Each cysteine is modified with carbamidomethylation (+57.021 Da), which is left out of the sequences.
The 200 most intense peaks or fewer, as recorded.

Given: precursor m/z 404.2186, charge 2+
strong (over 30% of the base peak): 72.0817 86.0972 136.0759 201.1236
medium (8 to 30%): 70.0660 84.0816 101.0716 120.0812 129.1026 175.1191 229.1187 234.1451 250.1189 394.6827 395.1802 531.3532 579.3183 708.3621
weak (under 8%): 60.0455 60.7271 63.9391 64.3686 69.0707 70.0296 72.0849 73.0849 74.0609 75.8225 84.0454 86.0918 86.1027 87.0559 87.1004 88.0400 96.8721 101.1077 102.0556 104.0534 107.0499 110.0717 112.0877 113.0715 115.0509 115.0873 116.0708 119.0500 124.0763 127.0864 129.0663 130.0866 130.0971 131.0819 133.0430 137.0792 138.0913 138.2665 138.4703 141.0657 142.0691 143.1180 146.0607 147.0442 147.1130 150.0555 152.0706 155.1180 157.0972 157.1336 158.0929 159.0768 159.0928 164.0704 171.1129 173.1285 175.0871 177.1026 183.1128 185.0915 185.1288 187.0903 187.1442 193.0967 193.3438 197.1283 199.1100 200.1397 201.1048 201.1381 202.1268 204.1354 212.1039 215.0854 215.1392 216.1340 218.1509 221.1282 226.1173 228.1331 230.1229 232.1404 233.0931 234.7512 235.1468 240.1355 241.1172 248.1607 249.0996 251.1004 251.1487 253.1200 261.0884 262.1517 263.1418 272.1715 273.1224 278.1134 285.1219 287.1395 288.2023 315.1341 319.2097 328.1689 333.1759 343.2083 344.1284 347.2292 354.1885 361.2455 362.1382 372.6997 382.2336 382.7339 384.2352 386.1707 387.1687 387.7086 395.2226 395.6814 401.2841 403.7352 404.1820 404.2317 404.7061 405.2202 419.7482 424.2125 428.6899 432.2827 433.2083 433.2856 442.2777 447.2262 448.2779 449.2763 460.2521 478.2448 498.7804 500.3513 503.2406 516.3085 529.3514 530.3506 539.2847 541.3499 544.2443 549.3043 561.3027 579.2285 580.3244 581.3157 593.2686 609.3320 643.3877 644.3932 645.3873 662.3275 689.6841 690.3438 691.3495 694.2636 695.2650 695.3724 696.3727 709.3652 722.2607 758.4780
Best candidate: VEMTLSK
Estimated confidence: near certain
PTMs: none
Elemental formula: C34H62N8O12S
Calculated monoisotopic mass: 806.4208 Da
Cleavages seen: 6 of 6
Measured neutral mass: 806.423 Da
Peak identities:
| m/z | ion |
|---|---|
| 72.0817 | Imm-V |
| 86.0972 | Imm-L/I |
| 201.1236 | a2 |
| 579.3183 | y5 |
| 229.1187 | b2 |
| 708.3621 | y6 |
| 129.1026 | y1-H2O |
| 234.1451 | y2 |
| 84.0816 | Imm-K-NH3 |
| 147.1130 | y1 |
| 102.0556 | Imm-E |
| 347.2292 | y3 |
| 448.2779 | y4 |
| 690.3438 | y6-H2O |
| 580.3244 | y5 M+1 |
| 561.3027 | y5-H2O |
| 709.3652 | y6 M+1 |
| 74.0609 | Imm-T |
| 187.1442 | int TL-CO |
| 202.1268 | a2 M+1 |
| 130.0866 | y1-NH3 |
| 84.0454 | Imm-E-H2O |
| 73.0849 | Imm-V M+1 |
| 87.1004 | Imm-L/I M+1 |
| 215.1392 | int TL |
| 104.0534 | Imm-M |
| 362.1382 | int EMT |
| 216.1340 | y2-H2O |
| 261.0884 | int EM |
| 60.0455 | Imm-S |
| 344.1284 | int EMT-H2O |
| 230.1229 | b2 M+1 |
| 101.1077 | Imm-K |
| 235.1468 | y2 M+1 |
| 691.3495 | y6-H2O M+1 |
| 197.1283 | int TL-H2O |

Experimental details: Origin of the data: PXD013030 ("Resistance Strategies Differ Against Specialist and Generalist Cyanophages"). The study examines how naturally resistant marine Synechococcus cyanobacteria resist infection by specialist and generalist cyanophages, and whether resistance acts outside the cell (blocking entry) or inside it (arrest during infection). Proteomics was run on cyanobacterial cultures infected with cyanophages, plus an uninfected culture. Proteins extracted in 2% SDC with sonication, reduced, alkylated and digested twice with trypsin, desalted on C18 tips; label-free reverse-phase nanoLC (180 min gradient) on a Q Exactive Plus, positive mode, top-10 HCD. Recorded for this sample: organism: Synechococcus; treatment: cyanophage infection. Peptides were generated by digestion with trypsin. Precursor fragmentation: HCD.